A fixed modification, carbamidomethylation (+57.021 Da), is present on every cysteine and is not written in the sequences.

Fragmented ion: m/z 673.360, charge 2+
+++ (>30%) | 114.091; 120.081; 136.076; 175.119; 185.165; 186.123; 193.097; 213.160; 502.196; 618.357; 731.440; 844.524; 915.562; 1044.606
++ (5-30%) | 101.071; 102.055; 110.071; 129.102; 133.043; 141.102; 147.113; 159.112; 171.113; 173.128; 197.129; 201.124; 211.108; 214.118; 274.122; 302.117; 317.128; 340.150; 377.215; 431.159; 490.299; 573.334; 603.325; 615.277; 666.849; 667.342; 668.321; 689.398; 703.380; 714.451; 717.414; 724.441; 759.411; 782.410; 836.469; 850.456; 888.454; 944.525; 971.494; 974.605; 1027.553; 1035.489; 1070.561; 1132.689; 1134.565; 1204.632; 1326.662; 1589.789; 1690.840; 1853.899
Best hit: [Acetyl]-VCEALLQITTR
Reliability: very likely
Modified residues: acetylation on the N-terminus; Chemical formula: C57H100N16O19S; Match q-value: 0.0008; Order not fixed by the main ion series: none
Annotated peaks: 101.07 [Q immonium], 102.06 [E immonium], 114.09 [a1], 133.04 [C(cam) immonium], 175.12 [y1], 274.12 [a2], 302.12 [b2], 377.22 [y3], 431.16 [b3], 490.30 [y4], 502.20 [b4], 615.28 [b5], 618.36 [y5], 731.44 [y6], 844.52 [y7], 915.56 [y8], 1044.61 [y9], 1070.56 [b9], 1204.63 [y10]

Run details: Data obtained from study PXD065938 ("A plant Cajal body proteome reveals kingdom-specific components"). Organism of origin: Nicotiana benthamiana. The sample: material: leaf nuclear fractions and isolated Cajal bodies; extract: fluorescence-activated sorted nuclei and particles, crosslink reversed; method: label-free, Orbitrap Exploris 480, top20 HCD; pooled peak list. Cleaved with trypsin. The peak lists were processed by MaxQuant, which moves fragments of known charge to their 1+ m/z.